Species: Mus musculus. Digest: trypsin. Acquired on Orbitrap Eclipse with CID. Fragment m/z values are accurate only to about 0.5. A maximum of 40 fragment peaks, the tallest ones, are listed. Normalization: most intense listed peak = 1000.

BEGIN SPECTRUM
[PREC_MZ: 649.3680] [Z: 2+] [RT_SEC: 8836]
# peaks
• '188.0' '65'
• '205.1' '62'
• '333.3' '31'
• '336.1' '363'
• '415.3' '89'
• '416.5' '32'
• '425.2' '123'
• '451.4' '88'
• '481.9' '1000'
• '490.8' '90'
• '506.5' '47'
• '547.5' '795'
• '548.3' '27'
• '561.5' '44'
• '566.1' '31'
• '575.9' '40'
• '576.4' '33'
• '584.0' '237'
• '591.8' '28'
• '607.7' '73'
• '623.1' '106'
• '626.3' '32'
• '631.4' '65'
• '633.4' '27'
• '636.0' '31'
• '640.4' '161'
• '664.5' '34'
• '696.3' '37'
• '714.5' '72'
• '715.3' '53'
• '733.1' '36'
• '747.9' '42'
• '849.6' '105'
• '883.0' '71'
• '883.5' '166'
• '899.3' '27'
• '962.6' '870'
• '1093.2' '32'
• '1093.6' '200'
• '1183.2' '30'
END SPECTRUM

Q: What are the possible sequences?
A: [TMTpro]-IFVQGIMW (confidence 99%)

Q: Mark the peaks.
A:
mz,ion
962.6,b6
547.5,b2-H2O
336.1,y2
1093.6,b7
640.4,precursor-H2O^2+
849.6,b5
205.1,y1
664.5,b3

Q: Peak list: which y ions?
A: y1 and y2.

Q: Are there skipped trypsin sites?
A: No missed cleavages.